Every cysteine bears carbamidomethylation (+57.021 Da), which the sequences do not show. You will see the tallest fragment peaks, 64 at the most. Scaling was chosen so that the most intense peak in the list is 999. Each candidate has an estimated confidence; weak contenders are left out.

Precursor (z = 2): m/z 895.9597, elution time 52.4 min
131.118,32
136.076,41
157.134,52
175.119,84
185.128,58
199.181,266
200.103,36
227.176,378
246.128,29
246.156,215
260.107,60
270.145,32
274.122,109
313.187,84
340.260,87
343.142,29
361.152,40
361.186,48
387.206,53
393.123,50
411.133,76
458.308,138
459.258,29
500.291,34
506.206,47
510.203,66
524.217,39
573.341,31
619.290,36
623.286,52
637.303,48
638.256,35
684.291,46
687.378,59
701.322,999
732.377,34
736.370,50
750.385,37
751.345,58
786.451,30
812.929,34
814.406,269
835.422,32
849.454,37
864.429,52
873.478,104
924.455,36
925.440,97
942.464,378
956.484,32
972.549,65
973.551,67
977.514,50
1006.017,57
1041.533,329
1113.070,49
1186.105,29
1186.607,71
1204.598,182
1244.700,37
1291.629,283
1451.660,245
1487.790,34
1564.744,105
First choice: LIICSYVQIPNEDAR 99%
Modified residues: only the fixed ones
Elemental formula: C78H127N21O25S
Monoisotopic mass: 1789.9033 Da
Explained intensity: 75%
Backbone bonds with an ion: 11 of 14
Precursor neutral mass: 1789.905 Da
Residues the ladder does not order: P10-E12
Annotated peaks:
m/z 175.119: y1 +R
m/z 246.156: y2 +A
m/z 361.186: y3 +D
m/z 701.322: y6 +PNE
m/z 814.406: y7 +I
m/z 942.464: y8 +Q
m/z 1041.533: y9 +V
m/z 1204.598: y10 +Y
m/z 1291.629: y11 +S
m/z 1451.660: y12 +C
m/z 1564.744: y13 +I
m/z 227.176: b2 +LI
m/z 340.260: b3 +I
m/z 500.291: b4 +C
m/z 750.385: b6 +SY
m/z 849.454: b7 +V
m/z 977.514: b8 +Q
m/z 684.291: y6-NH3
m/z 924.455: y8-H2O
m/z 925.440: y8-NH3
m/z 732.377: b6-H2O
m/z 199.181: a2
m/z 246.128: int IC-CO
m/z 274.122: int IC
m/z 343.142: int ICS-H2O
m/z 361.152: int ICS
m/z 387.206: int IIC
m/z 393.123: int CSY-H2O
m/z 411.133: int CSY
m/z 510.203: int CSYV
m/z 524.217: int ICSY
m/z 136.076: imm(Y)
Another precursor seems to contribute: IAQFNVVSEAHNEGTIVSVNDGIIR [z=3] - b2 185.128, b3 313.187, y4 458.308, y5 573.341, y6 687.378, y7 786.451, y8 873.478, y9 972.549

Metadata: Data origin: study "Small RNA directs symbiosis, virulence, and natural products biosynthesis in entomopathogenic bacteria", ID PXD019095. The sample was taken from Photorhabdus laumondii. Digestion protease: trypsin. MS used: Q Exactive.